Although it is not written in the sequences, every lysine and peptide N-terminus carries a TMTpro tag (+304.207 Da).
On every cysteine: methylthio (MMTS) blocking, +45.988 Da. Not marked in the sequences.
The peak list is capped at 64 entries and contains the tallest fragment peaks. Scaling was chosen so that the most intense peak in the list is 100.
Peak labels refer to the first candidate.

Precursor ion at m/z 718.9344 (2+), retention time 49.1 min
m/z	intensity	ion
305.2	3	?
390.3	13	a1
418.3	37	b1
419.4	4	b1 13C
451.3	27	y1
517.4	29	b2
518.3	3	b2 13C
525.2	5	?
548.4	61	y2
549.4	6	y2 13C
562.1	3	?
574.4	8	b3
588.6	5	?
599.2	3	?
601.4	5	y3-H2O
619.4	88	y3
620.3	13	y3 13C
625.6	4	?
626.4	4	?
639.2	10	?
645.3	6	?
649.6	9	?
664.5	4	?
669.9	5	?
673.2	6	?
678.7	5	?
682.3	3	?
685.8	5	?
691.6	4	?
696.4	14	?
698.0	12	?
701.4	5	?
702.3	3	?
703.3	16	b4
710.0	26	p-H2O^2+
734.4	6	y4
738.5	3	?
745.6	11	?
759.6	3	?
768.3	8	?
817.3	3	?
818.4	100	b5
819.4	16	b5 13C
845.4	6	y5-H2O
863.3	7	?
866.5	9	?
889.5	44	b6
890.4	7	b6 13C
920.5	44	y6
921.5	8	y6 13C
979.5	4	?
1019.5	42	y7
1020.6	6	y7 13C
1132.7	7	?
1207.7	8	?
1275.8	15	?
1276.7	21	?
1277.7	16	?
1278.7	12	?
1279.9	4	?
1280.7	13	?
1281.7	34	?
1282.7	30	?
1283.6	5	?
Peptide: LVGEDAPK, 99%
Chemical formula: C52[13C]14H111N11[15N]4O19
Monoisotopic mass: 1435.8532 Da
Error: +0.7 ppm
Bond coverage: 7 of 7
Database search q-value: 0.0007
Source protein: Chromodomain-helicase-DNA-binding protein 7 (CHD7, Q9P2D1)
Location: 2580-2587
Observed mass: 1435.854 Da
Order not fixed by the main ion series: none

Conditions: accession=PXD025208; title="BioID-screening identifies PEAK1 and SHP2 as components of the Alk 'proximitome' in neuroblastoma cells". Sampled organism(s): Homo sapiens. enzyme=trypsin. Peptides were fragmented with CID and the spectra were recorded on Orbitrap Fusion Lumos. Fragment tolerance: 0.5 m/z.